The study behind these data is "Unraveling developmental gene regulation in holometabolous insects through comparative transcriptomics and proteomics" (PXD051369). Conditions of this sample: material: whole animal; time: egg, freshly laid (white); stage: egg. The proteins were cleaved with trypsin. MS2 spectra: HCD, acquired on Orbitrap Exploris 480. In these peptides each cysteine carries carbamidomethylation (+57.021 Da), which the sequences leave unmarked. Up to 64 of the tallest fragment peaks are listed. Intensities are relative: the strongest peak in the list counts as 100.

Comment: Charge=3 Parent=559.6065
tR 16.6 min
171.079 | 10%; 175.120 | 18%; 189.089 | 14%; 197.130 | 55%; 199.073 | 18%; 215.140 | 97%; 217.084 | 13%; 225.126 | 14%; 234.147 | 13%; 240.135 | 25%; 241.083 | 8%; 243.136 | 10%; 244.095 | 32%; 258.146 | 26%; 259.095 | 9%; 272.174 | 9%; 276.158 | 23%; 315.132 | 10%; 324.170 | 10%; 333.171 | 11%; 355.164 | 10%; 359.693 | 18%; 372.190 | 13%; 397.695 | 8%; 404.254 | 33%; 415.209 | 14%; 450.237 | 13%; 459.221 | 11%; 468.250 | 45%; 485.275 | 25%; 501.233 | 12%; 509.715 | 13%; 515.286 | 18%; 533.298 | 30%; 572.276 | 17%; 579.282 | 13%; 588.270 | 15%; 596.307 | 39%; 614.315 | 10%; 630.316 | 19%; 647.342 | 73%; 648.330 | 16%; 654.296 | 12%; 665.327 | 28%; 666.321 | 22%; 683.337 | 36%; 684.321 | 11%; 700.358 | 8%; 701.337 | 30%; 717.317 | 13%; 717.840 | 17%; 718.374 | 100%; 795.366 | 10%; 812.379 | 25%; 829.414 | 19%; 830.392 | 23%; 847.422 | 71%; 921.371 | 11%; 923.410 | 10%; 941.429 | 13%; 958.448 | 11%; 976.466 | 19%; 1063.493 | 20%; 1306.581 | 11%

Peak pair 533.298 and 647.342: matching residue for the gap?
A residue mass of 114.043, that of asparagine (N), matches the observed gap of 114.044.

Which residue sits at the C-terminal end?
K, lysine.

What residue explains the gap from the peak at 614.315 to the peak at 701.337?
A gap of 87.022 fits serine (S), residue mass 87.032.

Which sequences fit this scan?
EIKDQSEEANEKEK (confident)

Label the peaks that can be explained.
189.089  internal-SE-CO
199.073  internal-SE-H2O
215.140  a(2)
217.084  internal-SE
225.126  b(2)-H2O
241.083  internal-EE-H2O
243.136  b(2)
244.095  internal-DQ
258.146  y(2)-H2O
259.095  internal-EE
276.158  y(2)
315.132  internal-EAN
324.170  y(5)(2+)
359.693  y(6)(2+)
372.190  internal-KDQ
404.254  y(3)
415.209  y(7)-H2O(2+)
459.221  internal-KDQS
468.250  b(4)-H2O
485.275  internal-IKDQ
501.233  internal-NEKE
515.286  y(4)-H2O
533.298  y(4)
596.307  b(5)-H2O
614.315  b(5)
630.316  y(5)-NH3
647.342  y(5)
683.337  b(6)-H2O
684.321  b(6)-NH3
700.358  y(6)-H2O
701.337  b(6)
717.840  y(12)(2+)
718.374  y(6)
812.379  b(7)-H2O
829.414  y(7)-H2O
830.392  b(7)
847.422  y(7)
941.429  b(8)-H2O
958.448  y(8)-H2O
976.466  y(8)
1063.493  y(9)
1306.581  y(11)